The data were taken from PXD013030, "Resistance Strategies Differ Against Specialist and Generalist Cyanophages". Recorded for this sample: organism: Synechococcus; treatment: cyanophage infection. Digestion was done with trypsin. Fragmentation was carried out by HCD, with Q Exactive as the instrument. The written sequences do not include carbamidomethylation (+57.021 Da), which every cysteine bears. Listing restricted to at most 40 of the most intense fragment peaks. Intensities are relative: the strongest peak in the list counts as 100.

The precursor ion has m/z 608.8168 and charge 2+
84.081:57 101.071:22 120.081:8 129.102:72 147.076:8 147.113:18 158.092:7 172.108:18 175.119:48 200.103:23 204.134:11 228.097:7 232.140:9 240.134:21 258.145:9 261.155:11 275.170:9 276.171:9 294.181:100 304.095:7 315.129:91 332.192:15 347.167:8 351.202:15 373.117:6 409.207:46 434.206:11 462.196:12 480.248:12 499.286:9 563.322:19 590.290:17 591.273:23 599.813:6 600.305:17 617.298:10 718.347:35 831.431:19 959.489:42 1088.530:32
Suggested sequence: KEGAITANQER
Confidence: 0.99
Calculated mass: 1215.6208 Da | Mass error: -1.4 ppm | Matched intensity: 38% | Bonds covered: 6 of 10 | Neutral mass: 1215.619 Da | Residues whose order the peaks leave open: G3-A4, A7-E10
Fragment ions:
  84.081 immonium K-NH3
  101.071 immonium Q
  158.092 y1-NH3
  175.119 y1
  240.134 b2-H2O
  258.145 b2
  480.248 y9++
  499.286 b5
  599.813 parent-H2O++
  600.305 parent-NH3++
  617.298 y5
  718.347 y6
  831.431 y7
  959.489 y9
  1088.530 y10